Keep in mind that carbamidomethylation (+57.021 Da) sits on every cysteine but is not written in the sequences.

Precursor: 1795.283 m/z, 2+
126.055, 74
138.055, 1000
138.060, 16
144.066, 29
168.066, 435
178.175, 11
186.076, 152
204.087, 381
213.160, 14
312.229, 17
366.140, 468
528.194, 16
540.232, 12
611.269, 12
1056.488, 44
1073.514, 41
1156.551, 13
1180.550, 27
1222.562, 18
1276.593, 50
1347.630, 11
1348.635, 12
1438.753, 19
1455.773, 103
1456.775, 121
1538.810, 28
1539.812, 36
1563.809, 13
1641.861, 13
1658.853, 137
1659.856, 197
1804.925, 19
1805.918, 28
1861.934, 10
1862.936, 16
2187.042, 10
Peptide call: VLVAPPSEEAN(HexNAc5Hex6Fuc1)TTK
Reliability: good
Other contenders: none close
Monoisotopic mass: 3588.5334 Da | Intensity explained: 90% | Bonds covered: 3 of 13 | Protein match: Excitatory amino acid transporter 2 (Slc1a2, P43006) | Species: Mus musculus | Measured neutral mass: 3588.551 Da
Fragment annotation:
1073.51	y(10)
213.16	b(2) +VL
312.23	b(3) +V
1056.49	y(10)-17
138.06	ox HexNAc fragment
144.07	ox HexNAc fragment
168.07	ox HexNAc-2H2O
186.08	ox HexNAc-H2O
204.09	ox HexNAc
366.14	ox HexHexNAc
528.19	ox Hex2HexNAc
1455.77	Y0
1658.85	Y1
1804.93	Y1+Fuc
1861.93	Y2
540.23	int(PPSEE)
611.27	int(PPSEEA)
1456.78	Y0 isotope
1659.86	Y1 isotope
1805.92	Y1+Fuc isotope
1862.94	Y2 isotope

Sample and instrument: The enzyme used for digestion was trypsin. Fragmentation: HCD; instrument: Orbitrap Fusion Lumos.